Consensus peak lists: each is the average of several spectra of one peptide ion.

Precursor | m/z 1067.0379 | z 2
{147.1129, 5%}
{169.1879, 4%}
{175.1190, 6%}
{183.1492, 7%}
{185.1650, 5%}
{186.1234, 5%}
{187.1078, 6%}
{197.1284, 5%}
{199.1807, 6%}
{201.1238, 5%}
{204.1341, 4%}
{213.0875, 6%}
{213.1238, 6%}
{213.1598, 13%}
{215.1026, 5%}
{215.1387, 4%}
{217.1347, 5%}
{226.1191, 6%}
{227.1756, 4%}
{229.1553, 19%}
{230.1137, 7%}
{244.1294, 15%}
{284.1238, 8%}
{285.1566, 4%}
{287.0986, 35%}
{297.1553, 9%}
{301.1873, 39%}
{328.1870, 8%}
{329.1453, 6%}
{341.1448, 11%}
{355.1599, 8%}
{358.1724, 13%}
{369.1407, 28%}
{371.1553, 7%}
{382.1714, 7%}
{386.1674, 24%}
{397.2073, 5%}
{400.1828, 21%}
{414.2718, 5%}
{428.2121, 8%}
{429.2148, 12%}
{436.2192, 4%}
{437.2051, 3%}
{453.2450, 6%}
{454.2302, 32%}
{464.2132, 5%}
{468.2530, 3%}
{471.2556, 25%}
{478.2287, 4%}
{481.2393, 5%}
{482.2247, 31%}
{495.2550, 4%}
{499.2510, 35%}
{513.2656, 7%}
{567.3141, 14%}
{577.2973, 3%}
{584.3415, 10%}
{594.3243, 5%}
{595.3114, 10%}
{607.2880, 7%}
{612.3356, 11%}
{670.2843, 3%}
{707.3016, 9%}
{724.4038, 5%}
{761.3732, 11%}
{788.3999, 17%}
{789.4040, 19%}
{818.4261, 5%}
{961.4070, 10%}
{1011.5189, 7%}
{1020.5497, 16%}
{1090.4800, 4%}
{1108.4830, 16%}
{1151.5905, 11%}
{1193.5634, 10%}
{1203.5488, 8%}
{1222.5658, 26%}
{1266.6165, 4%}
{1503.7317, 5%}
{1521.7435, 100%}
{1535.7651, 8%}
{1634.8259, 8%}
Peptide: GNDVLIPGTDMPAQYFLPGK, firm, 98%
Elemental formula: C97H149N23O29S; Monoisotopic mass: 2132.0612 Da; From protein: DNA-directed RNA polymerase subunit beta' (rpoC, P0A8T7); Location: 1085-1104
Explained peaks: 147.11 = y1, 185.17 = int. VL-CO, 186.12 = y2-H2O, 187.11 = y2-NH3, 199.18 = int. LI-CO, 204.13 = y2, 213.16 = int. VL, 215.10 = int. DV, 227.18 = int. LI, 287.10 = b3, 297.16 = int. PAQ, 301.19 = y3, 328.19 = int. DVL, 329.15 = int. NDV, 358.17 = a4, 369.14 = b4-NH3, 371.16 = int. PGTD, 386.17 = b4, 414.27 = y4, 471.26 = a5, 481.24 = b5-H2O, 482.22 = b5-NH3, 499.25 = b5, 584.34 = a6, 594.32 = b6-H2O, 595.31 = b6-NH3, 607.29 = int. PAQYF, 612.34 = b6, 724.40 = y6, 761.37 = y14++, 1020.55 = y9, 1151.59 = y10, 1266.62 = y11, 1503.73 = y14-H2O, 1521.74 = y14, 1634.83 = y15

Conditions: Derived from Escherichia coli. Fragmentation: HCD.